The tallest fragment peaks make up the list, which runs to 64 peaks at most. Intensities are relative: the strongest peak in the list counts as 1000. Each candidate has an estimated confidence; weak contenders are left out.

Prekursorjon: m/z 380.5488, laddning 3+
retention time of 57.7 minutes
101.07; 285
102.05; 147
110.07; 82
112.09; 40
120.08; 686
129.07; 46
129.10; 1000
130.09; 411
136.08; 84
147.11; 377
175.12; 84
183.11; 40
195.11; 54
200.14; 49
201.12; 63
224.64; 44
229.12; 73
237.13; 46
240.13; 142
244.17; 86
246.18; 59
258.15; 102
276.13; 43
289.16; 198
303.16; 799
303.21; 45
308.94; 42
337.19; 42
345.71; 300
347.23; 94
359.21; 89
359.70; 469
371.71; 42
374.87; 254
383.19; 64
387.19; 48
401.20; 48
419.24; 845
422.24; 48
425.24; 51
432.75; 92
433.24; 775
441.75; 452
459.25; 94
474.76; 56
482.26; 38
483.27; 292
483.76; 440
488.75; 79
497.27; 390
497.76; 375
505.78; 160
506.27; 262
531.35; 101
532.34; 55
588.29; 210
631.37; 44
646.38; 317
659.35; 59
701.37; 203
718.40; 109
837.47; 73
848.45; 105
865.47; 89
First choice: RRYELFQK
Estimated probability: 0.95
PTMs: none; Monoisotopic mass: 1138.6247 Da; Error: -0.1 ppm; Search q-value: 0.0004; Source protein: Altered inheritance rate of mitochondria protein 25 (AIM25, P47140); Residues: 203-210; Organism: Saccharomyces cerevisiae; Measured neutral mass: 1138.625 Da
Annotated peaks:
101.07	imm. Q
102.05	imm. E
112.09	imm. R-17
120.08	imm. F
129.10	y1-18
130.09	y1-17
136.08	imm. Y
147.11	y1
258.15	y2-17
276.13	int. FQ
303.16	b4^2
359.70	b5^2
374.87	precursor-17^3
422.24	y3
433.24	b6^2
459.25	b3-17
488.75	b7-17^2
497.27	b7^2
588.29	b4-17
701.37	b5-17
718.40	b5
837.47	a6
848.45	b6-17
865.47	b6

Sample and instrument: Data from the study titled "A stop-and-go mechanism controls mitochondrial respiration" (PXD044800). The biological material was derived from Saccharomyces cerevisiae. The peptides result from digestion with trypsin. Tandem mass spectra were obtained on Orbitrap Exploris 480.